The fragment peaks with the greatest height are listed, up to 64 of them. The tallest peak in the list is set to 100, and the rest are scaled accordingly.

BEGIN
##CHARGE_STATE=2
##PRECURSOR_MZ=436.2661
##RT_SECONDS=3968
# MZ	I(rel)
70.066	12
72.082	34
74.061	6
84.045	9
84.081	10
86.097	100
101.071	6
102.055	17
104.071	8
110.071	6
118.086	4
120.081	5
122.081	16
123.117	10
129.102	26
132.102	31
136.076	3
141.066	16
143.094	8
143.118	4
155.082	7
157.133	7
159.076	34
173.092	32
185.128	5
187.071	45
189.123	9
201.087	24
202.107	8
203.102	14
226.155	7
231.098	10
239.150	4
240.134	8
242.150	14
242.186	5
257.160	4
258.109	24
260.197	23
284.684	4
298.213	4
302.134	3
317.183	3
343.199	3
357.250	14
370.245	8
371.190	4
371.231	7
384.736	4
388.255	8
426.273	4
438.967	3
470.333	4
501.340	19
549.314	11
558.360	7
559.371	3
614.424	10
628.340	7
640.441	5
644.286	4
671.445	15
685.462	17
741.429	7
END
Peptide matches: {"GEALLQKL": "moderate", "DAAIIQLK": "very low"}
More than one sequence is compatible with the scan.
Identified fragments for the first candidate:
immonium E-H2O	84.045
immonium K-NH3	84.081
immonium L/I	86.097
immonium Q	101.071
immonium E	102.055
y1	132.102
int(AL-CO)	157.133
a2	159.076
int(EA-CO)	173.092
int(AL)	185.128
b2	187.071
int(EA)	201.087
int(LQ)	242.150
y2-H2O	242.186
int(QK)	257.160
b3	258.109
y2	260.197
int(ALL)	298.213
a4	343.199
y3-H2O	370.245
b4	371.190
y3-NH3	371.231
y3	388.255
int(ALLQ)	426.273
y4	501.340
y5	614.424
y6	685.462

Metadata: Organism(s): Homo sapiens. Sample conditions: strain: HMy2.C1R transfected with HLA-B*40:02; material: B lymphoblastoid cells; extract: HLA class I-bound peptides (W6/32 immunoaffinity, acid elution). No protease was added before measurement. Fragment spectra were generated by HCD and measured on Q Exactive.